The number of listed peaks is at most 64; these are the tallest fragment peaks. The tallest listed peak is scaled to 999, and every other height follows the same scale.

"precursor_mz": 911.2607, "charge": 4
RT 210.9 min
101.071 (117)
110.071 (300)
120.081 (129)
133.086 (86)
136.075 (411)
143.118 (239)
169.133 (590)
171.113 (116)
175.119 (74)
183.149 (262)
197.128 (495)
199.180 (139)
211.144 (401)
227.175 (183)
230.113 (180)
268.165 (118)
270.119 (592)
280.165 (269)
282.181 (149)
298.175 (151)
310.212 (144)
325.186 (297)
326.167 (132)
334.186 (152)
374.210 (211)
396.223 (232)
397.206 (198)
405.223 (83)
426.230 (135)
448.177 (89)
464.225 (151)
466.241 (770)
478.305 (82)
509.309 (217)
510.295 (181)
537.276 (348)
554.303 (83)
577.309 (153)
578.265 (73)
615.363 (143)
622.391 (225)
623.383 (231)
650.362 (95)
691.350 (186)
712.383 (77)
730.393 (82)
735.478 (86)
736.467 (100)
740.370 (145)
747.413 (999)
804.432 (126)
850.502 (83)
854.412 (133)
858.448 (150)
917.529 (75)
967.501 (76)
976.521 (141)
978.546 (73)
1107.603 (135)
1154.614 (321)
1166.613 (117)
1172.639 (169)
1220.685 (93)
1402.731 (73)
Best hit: AVPVQALLLN(+0.98)QELLLNPTHQIYPVTQPLAPVHN
Confidence: 20%
Lower-ranked matches: AVPVQALLLNQELLLN(+0.98)PTHQIYPVTQPLAPVHN - 20%; AVPVQALLLNQELLLNPTHQIYPVTQPLAPVHN selected as M+1 - 15%; AVPVQ(+0.98)ALLLNQELLLNPTHQIYPVTQPLAPVHN - 10%
Assignments for the leading candidate:
  747.41 y7
  466.24 y4
  270.12 y2
  136.08 immonium Y
  537.28 y5
  110.07 immonium H
  325.19 int(PVQ)
  280.17 int(PVT-H2O)
  143.12 a2
  396.22 int(PVQA)
  622.39 int(PVQALL)
  509.31 int(PVQAL)
  374.21 y7 2+
  1172.64 y11
  577.31 int(PTHQI)
  334.19 int(PVH)
  464.23 int(PTHQ)
  298.18 int(PVT)
  858.45 y8-NH3
  282.18 int(PLA)
  740.37 int(PTHQIY)
  615.36 int(PLAPVH)
  976.52 y9
  426.23 int(LNPT)
  268.17 b3
  101.07 immonium Q
  171.11 b2
  650.36 y6
  405.22 int(APVH)
  478.31 int(PLAPV)
  730.39 y7-NH3

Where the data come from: The sample was obtained from Homo sapiens. Recorded for this sample: material: breast tumour tissue (FFPE) spiked with super-SILAC mix. Note that fragmentation was by HCD.